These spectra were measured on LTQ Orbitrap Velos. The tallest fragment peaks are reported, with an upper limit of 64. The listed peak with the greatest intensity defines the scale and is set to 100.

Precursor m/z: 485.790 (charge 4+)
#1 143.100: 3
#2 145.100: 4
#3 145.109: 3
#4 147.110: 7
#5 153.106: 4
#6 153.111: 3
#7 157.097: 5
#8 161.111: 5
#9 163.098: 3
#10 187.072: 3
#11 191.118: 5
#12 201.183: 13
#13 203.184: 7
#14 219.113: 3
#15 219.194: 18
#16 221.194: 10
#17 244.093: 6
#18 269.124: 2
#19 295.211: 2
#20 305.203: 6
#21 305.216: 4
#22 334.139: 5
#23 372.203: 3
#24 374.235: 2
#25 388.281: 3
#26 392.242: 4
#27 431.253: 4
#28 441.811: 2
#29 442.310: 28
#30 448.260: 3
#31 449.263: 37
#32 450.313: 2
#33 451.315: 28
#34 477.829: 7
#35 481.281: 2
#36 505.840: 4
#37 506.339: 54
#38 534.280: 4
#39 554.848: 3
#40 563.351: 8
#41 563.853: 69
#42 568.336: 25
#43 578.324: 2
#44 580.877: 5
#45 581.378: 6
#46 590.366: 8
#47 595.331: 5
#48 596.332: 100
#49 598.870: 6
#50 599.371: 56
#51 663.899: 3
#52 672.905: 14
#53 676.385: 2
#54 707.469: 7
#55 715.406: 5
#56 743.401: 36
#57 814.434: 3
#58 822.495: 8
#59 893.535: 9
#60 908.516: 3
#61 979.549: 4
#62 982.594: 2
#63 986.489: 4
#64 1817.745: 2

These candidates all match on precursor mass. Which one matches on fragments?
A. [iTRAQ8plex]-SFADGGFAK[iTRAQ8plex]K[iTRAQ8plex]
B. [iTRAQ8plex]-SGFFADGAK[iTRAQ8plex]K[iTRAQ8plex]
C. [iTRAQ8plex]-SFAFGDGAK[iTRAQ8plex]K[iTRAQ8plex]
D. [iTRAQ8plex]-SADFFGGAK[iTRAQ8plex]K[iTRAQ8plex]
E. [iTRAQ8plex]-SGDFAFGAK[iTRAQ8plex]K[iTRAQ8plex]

Option B: [iTRAQ8plex]-SGFFADGAK[iTRAQ8plex]K[iTRAQ8plex]. How many b and y ions does each candidate match? 6 for A, 14 for B, 9 for C, 8 for D and 8 for E.

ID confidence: confident
Ions assigned: internal AD = 187.072, internal FA-CO = 191.118, internal FA = 219.113, internal ADG = 244.093, y2+++ = 295.211, whole tag = 305.216, internal FAD = 334.139, b1 = 392.242, b2-H2O = 431.253, y2++ = 442.310, b2 = 449.263, y1 = 451.315, y3++ = 477.829, precursor-H2O++++ = 481.281, y4++ = 506.339, y5-H2O++ = 554.848, y5++ = 563.853, a3 = 568.336, b3-H2O = 578.324, y6-H2O++ = 590.366, b3 = 596.332, y6++ = 599.371, y7-H2O++ = 663.899, y7++ = 672.905, internal DGAK[iTRAQ8plex] = 676.385, a4 = 715.406, b4 = 743.401, b5 = 814.434, b7 = 986.489